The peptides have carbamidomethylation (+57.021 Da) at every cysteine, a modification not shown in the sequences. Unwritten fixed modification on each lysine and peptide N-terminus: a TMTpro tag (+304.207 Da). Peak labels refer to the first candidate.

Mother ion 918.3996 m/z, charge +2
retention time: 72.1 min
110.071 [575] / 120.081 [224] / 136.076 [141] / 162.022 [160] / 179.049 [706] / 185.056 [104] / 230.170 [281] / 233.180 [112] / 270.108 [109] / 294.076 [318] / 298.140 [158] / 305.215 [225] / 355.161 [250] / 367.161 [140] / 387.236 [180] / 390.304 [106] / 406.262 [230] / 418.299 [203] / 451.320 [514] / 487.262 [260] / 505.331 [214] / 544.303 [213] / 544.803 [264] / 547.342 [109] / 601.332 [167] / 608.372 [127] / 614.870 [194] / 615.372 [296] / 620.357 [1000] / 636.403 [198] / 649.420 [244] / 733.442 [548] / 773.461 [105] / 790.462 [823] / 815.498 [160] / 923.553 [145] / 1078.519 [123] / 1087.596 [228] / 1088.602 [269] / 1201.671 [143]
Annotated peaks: 620.357 b3, 790.462 b5, 179.049 y1, 733.442 b4, 294.076 y2, 1088.602 b8-H3PO4 iso1, 406.262 b1, 1087.596 b8-H3PO4, 305.215 whole tag, 505.331 b2
Putative IDs:
1. TVDLGIS[+79.9663]DLEDDC [99%]
PTMs: phosphorylation on S7
Matched intensity: 43%
Cleavages seen: 7 of 12
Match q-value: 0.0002
From protein: ATP-dependent RNA helicase DDX55 (DDX55, Q8NHQ9)
Location: 588-600
Taxon: Homo sapiens
Order not shown by the fragments: I6-D11

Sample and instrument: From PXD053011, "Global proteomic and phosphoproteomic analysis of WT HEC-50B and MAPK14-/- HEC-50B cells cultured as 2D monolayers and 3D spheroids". Origin (species): Homo sapiens. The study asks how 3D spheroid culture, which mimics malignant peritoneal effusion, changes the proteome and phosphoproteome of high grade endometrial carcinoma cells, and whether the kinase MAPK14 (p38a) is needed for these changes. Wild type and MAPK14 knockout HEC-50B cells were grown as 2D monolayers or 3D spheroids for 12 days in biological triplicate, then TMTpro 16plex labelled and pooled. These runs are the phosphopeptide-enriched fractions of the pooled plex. The peptides come from proteins digested with trypsin. Spectra were acquired by HCD fragmentation; the instrument was Orbitrap Exploris 480.